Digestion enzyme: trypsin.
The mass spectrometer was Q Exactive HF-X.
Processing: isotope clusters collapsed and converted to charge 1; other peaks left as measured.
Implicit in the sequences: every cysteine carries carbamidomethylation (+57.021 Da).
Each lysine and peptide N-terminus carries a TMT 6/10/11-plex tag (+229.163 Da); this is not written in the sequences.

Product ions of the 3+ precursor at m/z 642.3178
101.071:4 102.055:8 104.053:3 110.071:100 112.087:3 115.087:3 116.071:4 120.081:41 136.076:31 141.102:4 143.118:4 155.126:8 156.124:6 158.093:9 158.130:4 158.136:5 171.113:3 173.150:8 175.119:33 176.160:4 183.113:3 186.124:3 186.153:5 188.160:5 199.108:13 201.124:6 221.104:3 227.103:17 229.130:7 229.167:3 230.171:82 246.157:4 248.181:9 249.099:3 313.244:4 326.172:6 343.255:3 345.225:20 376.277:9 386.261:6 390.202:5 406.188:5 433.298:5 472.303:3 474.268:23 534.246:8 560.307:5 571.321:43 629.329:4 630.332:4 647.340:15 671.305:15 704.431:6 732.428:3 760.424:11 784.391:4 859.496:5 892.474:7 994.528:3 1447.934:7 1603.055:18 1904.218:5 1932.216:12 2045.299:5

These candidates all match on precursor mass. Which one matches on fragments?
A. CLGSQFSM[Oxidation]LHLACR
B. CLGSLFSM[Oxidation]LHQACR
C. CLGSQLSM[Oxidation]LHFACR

(B)
b and y ions with a match: 5 for A, 10 for B and 5 for C.

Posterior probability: 95%
Fragment matches:
* 175.12 = y1
* 406.19 = y3
* 534.25 = y4
* 671.31 = y5
* 784.39 = y6
* 390.20 = b1
* 560.31 = b3
* 647.34 = b4
* 760.42 = b5
* 994.53 = b7
* 158.09 = y1-NH3
* 629.33 = b4-H2O
* 732.43 = a5
* 101.07 = Imm-Q
* 104.05 = Imm-M
* 110.07 = Imm-H
* 112.09 = Imm-R-NH3
* 120.08 = Imm-F
* 230.17 = cleaved tag